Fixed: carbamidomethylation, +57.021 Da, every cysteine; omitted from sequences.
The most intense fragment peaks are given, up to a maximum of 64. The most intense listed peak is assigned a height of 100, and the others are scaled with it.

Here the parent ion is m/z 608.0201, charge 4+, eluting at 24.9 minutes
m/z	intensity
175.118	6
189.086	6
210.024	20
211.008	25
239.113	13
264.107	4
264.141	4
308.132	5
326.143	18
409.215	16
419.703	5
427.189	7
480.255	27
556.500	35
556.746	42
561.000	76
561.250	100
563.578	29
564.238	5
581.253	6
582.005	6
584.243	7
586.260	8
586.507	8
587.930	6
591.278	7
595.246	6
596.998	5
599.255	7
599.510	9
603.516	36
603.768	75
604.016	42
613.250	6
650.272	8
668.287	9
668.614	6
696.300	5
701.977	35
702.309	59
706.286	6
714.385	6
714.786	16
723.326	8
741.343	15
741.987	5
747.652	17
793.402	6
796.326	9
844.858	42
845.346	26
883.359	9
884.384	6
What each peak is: 175.118 y1, 409.215 y3, 480.255 y4, 723.326 y6, 883.359 y7, 650.272 y10++, 714.786 y11++, 796.326 y12++, 844.858 y13++, 563.578 y13+++, 668.287 y16+++, 701.977 y17+++, 747.652 y18+++, 586.260 y19++++, 189.086 b2, 326.143 b3, 427.189 b4, 613.250 b6, 741.343 b7, 419.703 b8++, 591.278 y5-NH3, 561.250 y9-H2O++, 706.286 y11-NH3++, 308.132 b3-H2O, 595.246 b6-H2O, 556.746 b10-H2O++, 845.346 b14-NH3++, 603.516 precursor-H2O++++, 603.768 precursor-NH3++++, 239.113 TH internal, 586.507 y19++++ M+1, 604.016 precursor-NH3++++ M+1, 702.309 y17+++ M+1
Putative IDs:
- STHTGEKPYECKQCDQAFSR (confidence 0.99)
Chemical formula: C100H153N31O36S2
Precursor mass error: -0.9 ppm
Share of listed intensity explained: 74%
Bonds covered: 14 of 19
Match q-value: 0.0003
Protein's organism: Homo sapiens
Order not shown by the fragments: G5-E6, C11-Q13, D15-Q16, F18-S19

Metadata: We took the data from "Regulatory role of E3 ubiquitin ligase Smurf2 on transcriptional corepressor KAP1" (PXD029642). Source organism: Homo sapiens. The sample: strain: HEK293T; material: cells; genotype: FLAG-KAP1 overexpression. The digest was prepared with trypsin. Measured on Q Exactive (HCD).